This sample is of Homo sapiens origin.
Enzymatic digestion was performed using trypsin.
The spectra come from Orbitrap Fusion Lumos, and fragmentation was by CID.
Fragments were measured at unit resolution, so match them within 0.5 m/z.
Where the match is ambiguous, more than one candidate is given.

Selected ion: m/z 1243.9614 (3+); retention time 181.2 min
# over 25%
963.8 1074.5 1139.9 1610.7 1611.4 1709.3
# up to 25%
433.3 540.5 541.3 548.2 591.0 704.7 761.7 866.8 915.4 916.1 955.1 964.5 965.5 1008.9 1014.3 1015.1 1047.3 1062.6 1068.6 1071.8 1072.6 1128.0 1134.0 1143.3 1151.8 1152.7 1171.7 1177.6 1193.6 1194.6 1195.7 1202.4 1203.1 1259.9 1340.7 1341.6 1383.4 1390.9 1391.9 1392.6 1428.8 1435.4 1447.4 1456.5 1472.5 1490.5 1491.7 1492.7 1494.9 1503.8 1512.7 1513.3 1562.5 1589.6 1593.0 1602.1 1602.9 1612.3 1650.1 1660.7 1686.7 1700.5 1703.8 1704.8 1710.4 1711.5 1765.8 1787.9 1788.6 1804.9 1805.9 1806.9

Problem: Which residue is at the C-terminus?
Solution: The residue is lysine (K).

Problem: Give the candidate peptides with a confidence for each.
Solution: NSLPVPVLETYNTC[Carbamidomethyl]DTPPPLNNLTPYRDDGK[TMT6plex]
Conf.: very high

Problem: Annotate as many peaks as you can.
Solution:
y26++	1610.7
y15++	963.8
b26++	1456.5
y6-H2O	964.5
y16++	1014.3
y26-NH3++	1602.1
y7++	540.5
y8++	591.0
y19++	1202.4
y2	433.3
y11++	761.7
y18++	1151.8
y17++	1071.8
y13++	866.8
b15	1703.8
y6-H2O iso1	965.5
b15 iso1	1704.8

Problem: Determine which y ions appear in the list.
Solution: y2, y7, y8, y11, y13, y15, y16, y17, y18, y19 and y26.

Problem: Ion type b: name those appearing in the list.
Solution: b15 and b26.